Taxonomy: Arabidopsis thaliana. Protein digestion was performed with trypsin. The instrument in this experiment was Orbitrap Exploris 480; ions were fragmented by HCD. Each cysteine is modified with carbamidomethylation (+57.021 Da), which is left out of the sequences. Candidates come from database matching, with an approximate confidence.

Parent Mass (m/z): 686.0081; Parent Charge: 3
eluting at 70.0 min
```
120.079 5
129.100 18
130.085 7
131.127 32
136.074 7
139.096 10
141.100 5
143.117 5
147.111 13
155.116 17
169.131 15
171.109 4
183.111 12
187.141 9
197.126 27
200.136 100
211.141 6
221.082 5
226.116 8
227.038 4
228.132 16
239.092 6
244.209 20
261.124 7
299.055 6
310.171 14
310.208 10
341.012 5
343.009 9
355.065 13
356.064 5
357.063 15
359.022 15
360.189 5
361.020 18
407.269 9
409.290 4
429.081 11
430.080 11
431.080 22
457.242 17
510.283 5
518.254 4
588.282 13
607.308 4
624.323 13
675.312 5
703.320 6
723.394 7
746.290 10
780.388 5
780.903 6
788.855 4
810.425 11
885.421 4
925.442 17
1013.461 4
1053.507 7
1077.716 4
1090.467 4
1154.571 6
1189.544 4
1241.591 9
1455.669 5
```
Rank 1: NIPVIM(+15.99)MSTQDSVNTVYK - tentative, 55% or NIPVIMM(+15.99)STQDSVNTVYK - tentative, 40%
Measured neutral mass: 2055.002 Da
Identified fragments for the first candidate:
200.136	a2
129.100	y1-H2O
457.242	internal PVIM(+15.99)
925.442	y8
228.132	b2
310.171	y2
147.111	y1
624.323	y5
588.282	internal PVIM(+15.99)M
810.425	y7
310.208	internal IPV
1241.591	y11
1053.507	y9
130.085	y1-NH3
136.074	imm Y
723.394	y6
1154.571	y10
510.283	y4
360.189	internal VIM(+15.99)
675.312	internal PVIM(+15.99)MS
1455.669	y13-CH4SO
885.421	b8-NH3
518.254	y9-H2O 2+
607.308	y5-NH3